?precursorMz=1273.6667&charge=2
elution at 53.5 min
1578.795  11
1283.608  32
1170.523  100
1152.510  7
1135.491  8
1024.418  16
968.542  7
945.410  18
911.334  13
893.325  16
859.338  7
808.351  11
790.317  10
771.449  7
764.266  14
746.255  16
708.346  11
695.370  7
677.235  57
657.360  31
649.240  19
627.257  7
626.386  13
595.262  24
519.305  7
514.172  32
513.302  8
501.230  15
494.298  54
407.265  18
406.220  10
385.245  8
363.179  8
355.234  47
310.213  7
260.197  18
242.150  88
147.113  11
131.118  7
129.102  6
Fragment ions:
129.102,y1-H2O
147.113,y1
242.150,b2
260.197,y2
310.213,int. VLP
355.234,b3
363.179,int. PQH
385.245,int. IITG
407.265,y3
494.298,y4
514.172,int. PQHC[Trioxidation]
626.386,b6
657.360,y5
677.235,int. PQHC[Trioxidation]Y
764.266,int. PQHC[Trioxidation]YS
808.351,y6
945.410,y7
968.542,b9
1152.510,y9-H2O
1170.523,y9
1283.608,y10
1578.795,y13
Leading candidate: LQIITGLNDPVVLPQHC[Trioxidation]YSFLK
ID confidence: 0.90
Modified residues: trioxidation on C17
Calculated monoisotopic mass: 2545.3250 Da
Bonds covered: 13 of 21
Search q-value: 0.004
Residues whose order the peaks leave open: L1-Q2, I4-G6, L7-D9, P10-V12, P14-Q15

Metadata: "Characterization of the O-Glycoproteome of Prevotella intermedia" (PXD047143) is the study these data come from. Sample from Prevotella intermedia ATCC 25611 = DSM 20706. For digestion, trypsin was used. Which instrument? Orbitrap Fusion Lumos.